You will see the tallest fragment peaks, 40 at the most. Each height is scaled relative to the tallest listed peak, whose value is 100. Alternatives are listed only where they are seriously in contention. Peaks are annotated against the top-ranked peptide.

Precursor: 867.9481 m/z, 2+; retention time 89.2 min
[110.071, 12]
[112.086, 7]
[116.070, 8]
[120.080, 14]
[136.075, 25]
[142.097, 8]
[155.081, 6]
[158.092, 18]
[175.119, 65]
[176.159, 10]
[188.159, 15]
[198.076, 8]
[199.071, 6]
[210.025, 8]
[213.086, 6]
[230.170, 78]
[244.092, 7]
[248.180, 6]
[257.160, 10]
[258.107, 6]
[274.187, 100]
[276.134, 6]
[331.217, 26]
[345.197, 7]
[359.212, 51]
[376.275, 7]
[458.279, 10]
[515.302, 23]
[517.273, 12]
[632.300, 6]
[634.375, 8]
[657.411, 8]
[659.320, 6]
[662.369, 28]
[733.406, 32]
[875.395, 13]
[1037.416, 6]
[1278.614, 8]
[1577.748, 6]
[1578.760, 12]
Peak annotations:
175.12 y1 +R
274.19 y2 +V
517.27 y4 +QD
632.30 y5 +D
359.21 b1 +[TMT6plex]-E
458.28 b2 +V
515.30 b3 +G
662.37 b4 +F
733.41 b5 +A
158.09 y1-NH3
257.16 y2-NH3
331.22 a1
634.38 a4
244.09 DQ internal
258.11 QE internal
276.13 GFA internal
112.09 imm. R-NH3
120.08 imm. F
230.17 tag ion
Plausible peptides: {"[TMT6plex]-EVGFALQEDQDVR": "almost certain, 99%"}
Mods: a TMT 6/10/11-plex tag on the N-terminus | Matched intensity: 73% | Backbone bonds with an ion: 9 of 12 | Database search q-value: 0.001 | Source protein: Dedicator of cytokinesis protein 10 (DOCK10, Q96BY6) | Protein's organism: Homo sapiens | Residues the ladder does not order: L6-E8, Q10-D11

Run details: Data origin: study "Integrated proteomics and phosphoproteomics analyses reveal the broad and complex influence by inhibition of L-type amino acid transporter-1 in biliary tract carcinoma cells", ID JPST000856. Taxon: Homo sapiens. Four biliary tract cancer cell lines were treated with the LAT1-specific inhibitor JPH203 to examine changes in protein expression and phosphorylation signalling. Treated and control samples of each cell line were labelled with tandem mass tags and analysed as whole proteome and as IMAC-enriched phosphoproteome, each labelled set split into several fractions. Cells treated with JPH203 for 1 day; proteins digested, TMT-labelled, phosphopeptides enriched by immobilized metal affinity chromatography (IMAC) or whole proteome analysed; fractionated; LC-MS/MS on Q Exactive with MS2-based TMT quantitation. Experimental condition: strain: KKU-100; material: biliary tract cancer cells; extract: whole proteome. Proteins were cut into peptides with trypsin. Instrument: Q Exactive.